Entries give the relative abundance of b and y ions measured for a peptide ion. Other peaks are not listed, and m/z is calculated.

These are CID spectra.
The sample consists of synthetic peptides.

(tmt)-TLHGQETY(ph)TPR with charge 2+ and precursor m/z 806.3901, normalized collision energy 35
272.172 = 0.050 <y2>
331.218 = 0.070 <b1>
359.152 = 0.010 <y5++>
373.219 = 0.030 <y3>
444.302 = 0.120 <b2>
448.245 = 0.040 <b6++>
581.361 = 0.130 <b3>
584.743 = 0.020 <y9++>
616.249 = 0.040 <y4>
620.284 = 0.040 <b8++>
638.382 = 0.040 <b4>
641.285 = 0.040 <y10++>
670.808 = 0.010 <b9++>
717.297 = 0.200 <y5>
719.334 = 0.050 <b10++>
766.441 = 1.000 <b5>
846.339 = 0.010 <y6>
895.484 = 0.110 <b6>
974.398 = 0.010 <y7>
996.531 = 0.030 <b7>
1031.419 = 0.200 <y8>
1168.478 = 0.140 <y9>
1239.561 = 0.020 <b8>
1281.562 = 0.040 <y10>
1340.609 = 0.030 <b9>
1437.661 = 0.020 <b10>

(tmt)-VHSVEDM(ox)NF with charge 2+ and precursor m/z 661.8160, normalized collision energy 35
280.129 = 0.047 <y2>
326.703 = 0.024 <b4++>
329.239 = 0.082 <b1>
391.224 = 0.035 <b5++>
427.165 = 0.082 <y3>
448.737 = 0.212 <b6++>
466.298 = 0.153 <b2>
497.700 = 0.106 <y8++>
522.255 = 0.529 <b7++>
542.192 = 0.094 <y4>
553.330 = 0.106 <b3>
579.277 = 0.882 <b8++>
652.398 = 1.000 <b4>
671.234 = 0.024 <y5>
770.303 = 0.035 <y6>
781.441 = 0.294 <b5>
857.335 = 0.047 <y7>
896.468 = 0.306 <b6>
994.393 = 0.059 <y8>
1043.503 = 0.141 <b7>

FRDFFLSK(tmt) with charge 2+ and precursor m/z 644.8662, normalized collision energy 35
304.177 = 0.324 <b2>
376.276 = 0.514 <y1>
419.204 = 0.622 <b3>
463.308 = 1.000 <y2>
566.272 = 0.189 <b4>
571.332 = 0.135 <y7++>
576.392 = 0.784 <y3>
713.341 = 0.108 <b5>
723.460 = 0.406 <y4>
826.425 = 0.108 <b6>
870.529 = 0.892 <y5>
913.457 = 0.135 <b7>
985.556 = 0.946 <y6>

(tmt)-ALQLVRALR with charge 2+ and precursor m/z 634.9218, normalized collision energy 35
288.203 = 0.107 <y2>
301.207 = 0.393 <b1>
359.240 = 0.286 <y3>
414.291 = 0.250 <b2>
428.280 = 0.071 <y7++>
455.805 = 0.536 <b6++>
484.822 = 0.036 <y8++>
491.324 = 0.250 <b7++>
515.341 = 0.107 <y4>
542.350 = 0.428 <b3>
547.866 = 0.428 <b8++>
614.410 = 1.000 <y5>
655.434 = 0.393 <b4>
727.494 = 0.179 <y6>
754.502 = 0.357 <b5>
855.552 = 0.214 <y7>
910.604 = 0.214 <b6>
968.636 = 0.143 <y8>
981.641 = 0.179 <b7>
1094.725 = 0.964 <b8>

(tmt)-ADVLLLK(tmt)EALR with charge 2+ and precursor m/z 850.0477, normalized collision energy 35
288.203 = 0.010 <y2>
301.207 = 0.070 <b1>
359.240 = 0.150 <y3>
416.234 = 0.700 <b2>
479.816 = 0.020 <y6++>
488.283 = 0.080 <y4>
515.303 = 0.250 <b3>
536.358 = 0.030 <y7++>
592.900 = 0.060 <y8++>
606.410 = 0.100 <b7++>
628.387 = 0.290 <b4>
642.434 = 1.000 <y9++>
670.931 = 0.210 <b8++>
699.948 = 0.100 <y10++>
706.450 = 0.260 <b9++>
741.471 = 0.320 <b5>
762.992 = 0.290 <b10++>
845.541 = 0.040 <y5>
854.555 = 0.070 <b6>
958.625 = 0.280 <y6>
1071.709 = 0.300 <y7>
1184.793 = 0.300 <y8>
1211.813 = 0.100 <b7>
1283.861 = 0.570 <y9>
1340.855 = 0.190 <b8>
1398.888 = 0.170 <y10>
1411.892 = 0.080 <b9>
1524.977 = 0.230 <b10>

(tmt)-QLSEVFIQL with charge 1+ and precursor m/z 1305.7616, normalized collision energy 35
471.313 = 0.050 <b2>
558.345 = 0.070 <b3>
687.387 = 0.320 <b4>
786.456 = 0.510 <b5>
933.524 = 0.820 <b6>
1046.608 = 1.000 <b7>
1174.667 = 0.660 <b8>

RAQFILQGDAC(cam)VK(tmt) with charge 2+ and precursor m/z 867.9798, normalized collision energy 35
356.204 = 0.010 <b3>
376.276 = 1.000 <y1>
429.253 = 0.030 <b7++>
439.734 = 0.070 <y6++>
457.764 = 0.300 <b8++>
475.344 = 0.150 <y2>
503.272 = 0.080 <b4>
515.277 = 0.060 <b9++>
550.796 = 0.030 <b10++>
560.305 = 0.060 <y8++>
616.357 = 0.050 <b5>
616.847 = 0.070 <y9++>
630.811 = 0.040 <b11++>
635.375 = 0.050 <y3>
680.346 = 0.340 <b12++>
690.381 = 0.170 <y10++>
706.412 = 0.340 <y4>
729.441 = 0.150 <b6>
754.411 = 0.290 <y11++>
789.929 = 0.560 <y12++>
821.439 = 0.630 <y5>
878.460 = 0.040 <y6>
914.521 = 0.050 <b8>
1006.519 = 0.270 <y7>
1029.548 = 0.020 <b9>
1100.585 = 0.070 <b10>
1119.603 = 0.220 <y8>
1232.687 = 0.220 <y9>
1359.684 = 0.040 <b12>
1379.755 = 0.150 <y10>
1507.814 = 0.210 <y11>
1578.851 = 0.540 <y12>

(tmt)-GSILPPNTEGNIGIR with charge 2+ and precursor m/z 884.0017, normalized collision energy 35
287.192 = 0.020 <b1>
374.224 = 0.160 <b2>
458.309 = 0.010 <y4>
487.308 = 0.400 <b3>
572.352 = 0.100 <y5>
584.309 = 0.050 <y11++>
600.392 = 0.560 <b4>
629.373 = 0.120 <y6>
697.445 = 0.020 <b5>
758.416 = 0.010 <y7>
859.463 = 0.020 <y8>
908.540 = 0.010 <b7>
973.506 = 0.020 <y9>
1070.559 = 0.080 <y10>
1138.631 = 0.050 <b9>
1167.612 = 1.000 <y11>
1280.696 = 0.140 <y12>
1309.695 = 0.010 <b11>
1393.780 = 0.020 <y13>
1422.779 = 0.010 <b12>
1480.812 = 0.010 <y14>
1592.885 = 0.010 <b14>